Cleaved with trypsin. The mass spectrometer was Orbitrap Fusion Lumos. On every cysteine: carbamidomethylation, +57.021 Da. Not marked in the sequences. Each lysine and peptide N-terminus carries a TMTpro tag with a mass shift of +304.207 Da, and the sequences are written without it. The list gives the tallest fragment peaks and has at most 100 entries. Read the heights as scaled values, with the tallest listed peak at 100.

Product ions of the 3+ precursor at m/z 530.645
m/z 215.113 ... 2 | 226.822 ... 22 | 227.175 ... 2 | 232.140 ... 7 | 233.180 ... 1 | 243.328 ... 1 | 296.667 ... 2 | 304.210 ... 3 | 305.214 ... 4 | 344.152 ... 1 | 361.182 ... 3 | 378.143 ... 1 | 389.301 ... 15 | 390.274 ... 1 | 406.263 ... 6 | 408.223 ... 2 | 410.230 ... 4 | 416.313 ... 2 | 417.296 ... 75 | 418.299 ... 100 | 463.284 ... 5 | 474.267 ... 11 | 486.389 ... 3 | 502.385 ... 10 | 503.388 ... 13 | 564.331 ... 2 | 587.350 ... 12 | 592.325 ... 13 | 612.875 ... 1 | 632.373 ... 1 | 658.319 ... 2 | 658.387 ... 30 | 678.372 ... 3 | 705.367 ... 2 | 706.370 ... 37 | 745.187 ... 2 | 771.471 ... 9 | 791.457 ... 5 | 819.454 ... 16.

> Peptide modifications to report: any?
Nope.

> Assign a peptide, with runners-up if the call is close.
TGENLLALLEGR (almost certain)

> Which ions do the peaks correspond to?
- 215.113: y2-17
- 232.140: y2
- 305.214: tag ion
- 344.152: y3-17
- 361.182: y3
- 406.263: b1
- 463.284: b2
- 474.267: y4
- 564.331: y10^2+
- 587.350: y5
- 592.325: b3
- 658.387: y6
- 678.372: a4
- 706.370: b4
- 771.471: y7
- 791.457: a5
- 819.454: b5